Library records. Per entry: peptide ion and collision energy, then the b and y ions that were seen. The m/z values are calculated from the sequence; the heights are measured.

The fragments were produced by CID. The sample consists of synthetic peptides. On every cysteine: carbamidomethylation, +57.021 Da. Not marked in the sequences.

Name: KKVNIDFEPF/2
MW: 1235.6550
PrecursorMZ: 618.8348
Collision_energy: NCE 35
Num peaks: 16
263.139 58 y2
356.266 2 b3
392.182 3 y3
470.309 2 b4
487.769 2 b8^2
536.295 11 b9^2
539.250 3 y4
554.787 1 y9^2
583.393 17 b5
654.277 2 y5
698.420 17 b6
767.361 1 y6
845.488 10 b7
881.404 1 y7
974.531 100 b8
1108.567 2 y9

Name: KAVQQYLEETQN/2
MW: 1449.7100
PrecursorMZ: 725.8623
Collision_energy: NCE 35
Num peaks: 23
261.119 12 y2
299.208 10 b3
359.698 2 b6^2
362.167 24 y3
427.266 11 b4
480.761 2 b8^2
491.210 16 y4
545.282 18 b9^2
555.325 22 b5
595.806 64 b10^2
620.252 33 y5
659.836 70 b11^2
718.388 24 b6
733.336 5 y6
831.472 84 b7
896.400 21 y7
960.515 86 b8
1024.458 13 y8
1089.557 100 b9
1152.517 15 y9
1190.605 53 b10
1251.585 2 y10
1318.664 9 b11

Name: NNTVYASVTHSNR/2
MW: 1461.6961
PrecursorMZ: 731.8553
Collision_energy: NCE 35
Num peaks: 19
330.141 10 b3
376.194 10 y3
429.209 10 b4
513.253 43 y4
517.754 33 y9^2
544.262 19 b10^2
567.289 14 y10^2
587.778 33 b11^2
592.273 5 b5
614.300 43 y5
617.812 14 y11^2
644.799 10 b12^2
663.310 10 b6
674.834 10 y12^2
713.369 95 y6
800.401 48 y7
871.438 38 y8
1034.501 100 y9
1133.570 19 y10

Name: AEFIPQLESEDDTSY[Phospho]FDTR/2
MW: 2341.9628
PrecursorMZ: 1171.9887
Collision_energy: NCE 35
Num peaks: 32
348.155 1 b3
391.194 1 y3
461.239 2 b4
538.262 3 y4
600.216 1 y9^2
686.351 2 b6
772.775 1 y12^2
781.292 5 y5
799.435 5 b7
868.324 5 y6
893.346 3 y14^2
928.477 7 b8
941.873 100 y15^2
969.371 7 y7
998.415 13 y16^2
1015.509 3 b9
1071.949 6 y17^2
1084.398 7 y8
1136.470 3 y18^2
1144.552 10 b10
1199.425 6 y9
1259.579 4 b11
1328.468 3 y10
1374.606 2 b12
1415.500 16 y11
1475.654 2 b13
1544.542 8 y12
1562.686 1 b14
1657.626 4 y13
1805.715 2 b15
1882.738 24 y15
1952.784 1 b16

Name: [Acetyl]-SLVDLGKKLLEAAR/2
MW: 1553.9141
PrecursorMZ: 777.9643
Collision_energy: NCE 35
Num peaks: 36
243.134 7 b2
246.156 2 y2
317.193 17 y3
342.202 18 b3
400.753 3 y7^2
442.266 3 b8^2
446.236 15 y4
457.229 16 b4
464.801 4 y8^2
493.311 44 y9^2
498.808 3 b9^2
549.853 65 y10^2
555.350 3 b10^2
559.320 31 y5
570.313 7 b5
607.367 18 y11^2
619.871 6 b11^2
627.335 8 b6
655.390 9 b12^2
656.901 19 y12^2
672.404 69 y6
690.909 8 b13^2
713.443 19 y13^2
755.430 28 b7
800.499 82 y7
883.525 14 b8
928.594 27 y8
985.615 100 y9
996.609 11 b9
1098.699 19 y10
1109.693 11 b10
1213.726 37 y11
1238.735 13 b11
1309.773 4 b12
1312.795 6 y12
1380.810 7 b13

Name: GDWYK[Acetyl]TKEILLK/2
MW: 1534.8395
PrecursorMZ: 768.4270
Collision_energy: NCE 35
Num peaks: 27
260.197 6 y2
359.135 3 b3
372.255 1 y6^2
373.281 9 y3
461.227 1 b7^2
486.365 13 y4
507.832 6 y8^2
522.198 16 b4
525.748 2 b8^2
582.290 7 b9^2
589.363 17 y9^2
615.408 10 y5
638.832 14 b10^2
682.403 100 y10^2
692.304 11 b5
695.374 3 b11^2
739.916 8 y11^2
743.503 15 y6
793.352 5 b6
844.550 31 y7
921.446 2 b7
1014.656 24 y8
1050.489 18 b8
1163.573 16 b9
1177.719 9 y9
1276.657 25 b10
1389.741 25 b11

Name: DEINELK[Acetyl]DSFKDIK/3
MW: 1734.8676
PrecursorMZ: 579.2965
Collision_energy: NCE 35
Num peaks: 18
245.077 22 b2
260.197 13 y2
358.161 6 b3
426.727 3 y7^2
472.204 2 b4
500.235 1 b8^2
511.779 6 y8^2
568.322 17 y9^2
601.246 2 b5
617.285 2 b10^2
632.843 11 y10^2
681.333 3 b11^2
689.864 72 y11^2
714.330 2 b6
737.419 4 y6
738.846 22 b12^2
746.406 100 y12^2
884.436 1 b7

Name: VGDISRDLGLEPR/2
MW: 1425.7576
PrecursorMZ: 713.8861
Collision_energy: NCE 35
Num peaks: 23
272.172 65 y2
342.706 1 y6^2
401.214 2 y3
428.730 5 b8^2
472.240 4 b5
478.270 1 y8^2
514.298 3 y4
521.786 3 y9^2
571.320 7 y5
578.328 86 y10^2
626.830 2 b12^2
628.341 6 b6
635.841 8 y11^2
664.352 2 y12^2
684.404 50 y6
743.368 42 b7
799.431 7 y7
856.452 5 b8
913.474 3 b9
1026.558 12 b10
1155.648 100 y10
1252.653 3 b12
1270.675 2 y11